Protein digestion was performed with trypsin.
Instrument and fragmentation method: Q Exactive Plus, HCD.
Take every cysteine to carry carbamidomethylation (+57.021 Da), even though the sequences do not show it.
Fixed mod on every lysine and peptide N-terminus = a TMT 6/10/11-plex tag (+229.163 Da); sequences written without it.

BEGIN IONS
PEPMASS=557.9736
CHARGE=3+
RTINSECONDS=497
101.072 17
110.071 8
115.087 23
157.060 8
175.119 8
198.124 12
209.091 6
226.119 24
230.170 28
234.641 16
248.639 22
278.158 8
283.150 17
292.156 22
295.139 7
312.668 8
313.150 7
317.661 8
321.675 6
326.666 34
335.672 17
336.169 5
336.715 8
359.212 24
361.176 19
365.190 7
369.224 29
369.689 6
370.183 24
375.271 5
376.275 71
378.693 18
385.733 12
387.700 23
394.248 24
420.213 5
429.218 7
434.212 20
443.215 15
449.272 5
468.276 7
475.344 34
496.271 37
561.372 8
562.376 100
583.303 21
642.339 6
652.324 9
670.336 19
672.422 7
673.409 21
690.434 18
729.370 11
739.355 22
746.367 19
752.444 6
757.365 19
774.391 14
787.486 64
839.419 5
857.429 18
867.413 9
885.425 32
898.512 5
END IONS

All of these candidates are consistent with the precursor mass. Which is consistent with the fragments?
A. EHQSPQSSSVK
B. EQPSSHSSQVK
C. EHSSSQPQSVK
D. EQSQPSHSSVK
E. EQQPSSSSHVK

Answer: C
Number of matched b and y ions: 7 for A, 4 for B, 16 for C, 4 for D and 3 for E.

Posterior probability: 99%
Marked peaks: 101.07: imm. Q, 110.07: imm. H, 198.12: int QP-CO, 226.12: int QP, 230.17: cleaved tag, 248.64: b2^2+, 283.15: b3-H2O^2+, 292.16: b3^2+, 295.14: int SQP-H2O, 313.15: int SQP, 326.67: b4-H2O^2+, 335.67: b4^2+, 336.72: y4-H2O^2+, 359.21: b1, 370.18: b5-H2O^2+, 376.28: y1, 385.73: y5-NH3^2+, 394.25: y5^2+, 434.21: b6-H2O^2+, 443.22: b6^2+, 449.27: y6-H2O^2+, 468.28: a2, 475.34: y2, 496.27: b2, 562.38: y3, 583.30: b3, 642.34: a4, 652.32: b4-H2O, 670.34: b4, 672.42: y4-H2O, 673.41: y4-NH3, 690.43: y4, 729.37: a5, 739.36: b5-H2O, 757.37: b5, 787.49: y5, 857.43: a6, 867.41: b6-H2O, 885.43: b6, 898.51: y6-NH3